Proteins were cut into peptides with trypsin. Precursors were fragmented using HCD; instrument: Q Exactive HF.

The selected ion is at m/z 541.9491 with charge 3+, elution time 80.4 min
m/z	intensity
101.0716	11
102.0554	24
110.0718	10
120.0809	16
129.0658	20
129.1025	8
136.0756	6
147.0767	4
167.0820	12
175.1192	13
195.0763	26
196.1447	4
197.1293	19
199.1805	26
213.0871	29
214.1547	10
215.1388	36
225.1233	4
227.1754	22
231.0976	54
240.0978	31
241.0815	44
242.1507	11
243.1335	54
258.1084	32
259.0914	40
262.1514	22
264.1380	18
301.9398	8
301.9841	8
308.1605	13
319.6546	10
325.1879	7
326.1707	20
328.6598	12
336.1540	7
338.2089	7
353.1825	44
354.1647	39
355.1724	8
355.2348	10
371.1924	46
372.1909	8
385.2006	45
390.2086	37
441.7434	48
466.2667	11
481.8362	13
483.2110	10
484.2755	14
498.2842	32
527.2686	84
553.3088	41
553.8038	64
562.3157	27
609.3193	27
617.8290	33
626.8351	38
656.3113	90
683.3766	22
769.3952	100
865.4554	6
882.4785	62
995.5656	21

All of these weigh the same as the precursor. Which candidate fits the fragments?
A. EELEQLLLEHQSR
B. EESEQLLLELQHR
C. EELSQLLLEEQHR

EELEQLLLEHQSR (A). Match counts for b and y ions: 17 for A, 3 for B and 4 for C.

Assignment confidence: very strong, 99%
Peaks accounted for: 175.1192 (y1); 262.1514 (y2); 390.2086 (y3); 527.2686 (y4); 264.1380 (y4++); 656.3113 (y5); 328.6598 (y5++); 769.3952 (y6); 385.2006 (y6++); 882.4785 (y7); 441.7434 (y7++); 995.5656 (y8); 498.2842 (y8++); 562.3157 (y9++); 626.8351 (y10++); 683.3766 (y11++); 259.0914 (b2); 319.6546 (y5-H2O++); 865.4554 (y7-NH3); 553.3088 (y9-H2O++); 553.8038 (y9-NH3++); 241.0815 (b2-H2O); 354.1647 (b3-H2O); 483.2110 (b4-H2O); 102.0554 (a1); 231.0976 (a2); 199.1805 (internal LL-CO); 214.1547 (internal QL-CO); 215.1388 (internal EL-CO); 225.1233 (internal EL-H2O); 227.1754 (internal LL); 240.0978 (internal EQ-H2O); 242.1507 (internal QL); 243.1335 (internal EL); 258.1084 (internal EQ); 353.1825 (internal LEQ-H2O); 355.2348 (internal QLL); 371.1924 (internal LEQ); 484.2755 (internal LEQL); 101.0716 (imm. Q); 110.0718 (imm. H)